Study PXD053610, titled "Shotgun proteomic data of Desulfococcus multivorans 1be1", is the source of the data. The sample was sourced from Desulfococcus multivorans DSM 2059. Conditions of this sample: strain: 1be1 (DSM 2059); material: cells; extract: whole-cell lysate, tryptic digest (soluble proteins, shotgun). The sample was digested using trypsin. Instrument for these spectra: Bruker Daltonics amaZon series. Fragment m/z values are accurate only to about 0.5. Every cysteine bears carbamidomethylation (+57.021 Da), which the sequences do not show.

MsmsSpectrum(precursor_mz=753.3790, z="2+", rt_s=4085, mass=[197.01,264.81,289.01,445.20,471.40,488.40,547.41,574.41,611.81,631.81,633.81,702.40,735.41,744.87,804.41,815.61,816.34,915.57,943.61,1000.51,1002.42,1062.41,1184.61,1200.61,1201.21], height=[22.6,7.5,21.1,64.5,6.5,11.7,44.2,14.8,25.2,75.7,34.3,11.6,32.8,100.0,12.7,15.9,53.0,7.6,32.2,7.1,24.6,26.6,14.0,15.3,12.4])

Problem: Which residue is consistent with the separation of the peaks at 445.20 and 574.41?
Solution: The step is 129.21; glutamate (E) has residue mass 129.04 and matches it.

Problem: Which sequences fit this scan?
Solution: {"QLTYGQIQEGVNR": "99%"}

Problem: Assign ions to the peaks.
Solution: y2 = 289.01, y4 = 445.20, y5 = 574.41, y6 = 702.40, y7 = 815.61, y8 = 943.61, y9 = 1000.51, b7 = 804.41, b4-H2O = 488.40, b8-NH3 = 915.57, b11-NH3 = 1200.61, prec-H2O^2 = 744.87

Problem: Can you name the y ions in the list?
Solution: y2, y4, y5, y6, y7, y8 and y9.

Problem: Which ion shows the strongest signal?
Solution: m/z 744.87 represents prec-H2O^2, namely the whole peptide after loss of water.

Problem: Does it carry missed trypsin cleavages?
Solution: Missed cleavages: none.

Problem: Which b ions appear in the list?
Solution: b7.